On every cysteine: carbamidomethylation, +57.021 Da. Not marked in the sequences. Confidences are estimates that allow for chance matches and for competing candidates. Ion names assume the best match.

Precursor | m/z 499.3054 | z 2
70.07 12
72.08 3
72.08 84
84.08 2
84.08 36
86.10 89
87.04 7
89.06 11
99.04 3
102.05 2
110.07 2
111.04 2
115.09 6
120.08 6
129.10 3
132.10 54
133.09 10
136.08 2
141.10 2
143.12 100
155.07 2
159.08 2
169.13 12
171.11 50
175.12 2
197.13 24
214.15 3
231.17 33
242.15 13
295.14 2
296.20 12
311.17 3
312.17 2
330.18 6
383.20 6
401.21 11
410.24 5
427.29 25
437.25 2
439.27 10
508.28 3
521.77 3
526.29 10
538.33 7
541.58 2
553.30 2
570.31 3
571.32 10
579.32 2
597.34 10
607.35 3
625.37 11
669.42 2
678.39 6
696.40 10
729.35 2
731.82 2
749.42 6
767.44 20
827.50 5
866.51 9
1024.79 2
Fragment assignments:
mz,ion
70.07,immonium P
72.08,immonium V
86.10,immonium L/I
132.10,y1
143.12,a2
159.08,int AS
169.13,int PV-CO
171.11,b2
197.13,int PV
214.15,a3
231.17,y2
242.15,b3
296.20,int PVV
311.17,b4-H2O
312.17,int SK(+114.04)-H2O
330.18,int SK(+114.04)
383.20,int ASK(+114.04)-H2O
401.21,int ASK(+114.04)
427.29,y4
439.27,int K(+114.04)PV
526.29,int SK(+114.04)PV
538.33,int K(+114.04)PVV
553.30,b5-H2O
571.32,b5
669.42,y5
749.42,b7-H2O
767.44,b7
827.50,y7
866.51,b8
Proposed sequence: GLASK(+114.04)PVVL
Probability: 99%
Alternative assignments: -
Molecular formula: C45H80N12O13
Precursor mass error: -0.5 ppm
Backbone bonds with an ion: 6 of 8
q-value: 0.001
Protein: E3 ubiquitin-protein ligase RNF213 (Rnf213, E9Q555)

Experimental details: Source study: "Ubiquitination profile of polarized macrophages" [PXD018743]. Species: Mus musculus. Sample details: material: macrophages; treatment: lipopolysaccharide; extract: K-ε-GG ubiquitin remnant peptide enrichment. The sample was digested using trypsin. Note that the data were acquired on Q Exactive with HCD fragmentation.